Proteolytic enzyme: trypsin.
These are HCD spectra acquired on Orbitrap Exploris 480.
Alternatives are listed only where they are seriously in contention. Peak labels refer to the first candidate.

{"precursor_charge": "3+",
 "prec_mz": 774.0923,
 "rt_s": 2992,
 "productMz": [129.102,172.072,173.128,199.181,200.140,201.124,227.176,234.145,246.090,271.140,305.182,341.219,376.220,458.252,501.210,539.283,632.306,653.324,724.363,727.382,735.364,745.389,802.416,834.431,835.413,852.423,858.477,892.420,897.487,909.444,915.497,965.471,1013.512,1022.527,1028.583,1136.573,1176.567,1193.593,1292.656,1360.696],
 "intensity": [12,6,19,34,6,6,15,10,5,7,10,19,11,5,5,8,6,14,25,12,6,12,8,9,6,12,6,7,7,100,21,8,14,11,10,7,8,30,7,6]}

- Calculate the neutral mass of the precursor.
  It comes to 2319.255 Da, via (m/z − 1.00728) × 3.

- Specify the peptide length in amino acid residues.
  Length: 23 residues.

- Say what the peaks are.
  234.145,y2
305.182,y3
376.220,y4
539.283,y5
653.324,y6
724.363,y7
852.423,y8
909.444,y9
1022.527,y10
1136.573,y11
1193.593,y12
1292.656,y13
227.176,b2
341.219,b3
745.389,b7
858.477,b8
915.497,b9
1028.583,b10
129.102,y1-H2O
892.420,y9-NH3
1176.567,y12-NH3
727.382,b7-H2O
897.487,b9-H2O
199.181,a2
172.072,GN internal
246.090,NM internal
271.140,VGN internal

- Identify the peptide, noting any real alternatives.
  IINMSSVIGLVGNIGQANYAASK
Posterior probability: 0.90

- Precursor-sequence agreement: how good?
  The computed m/z is 774.0825; the error is therefore +12.7 ppm.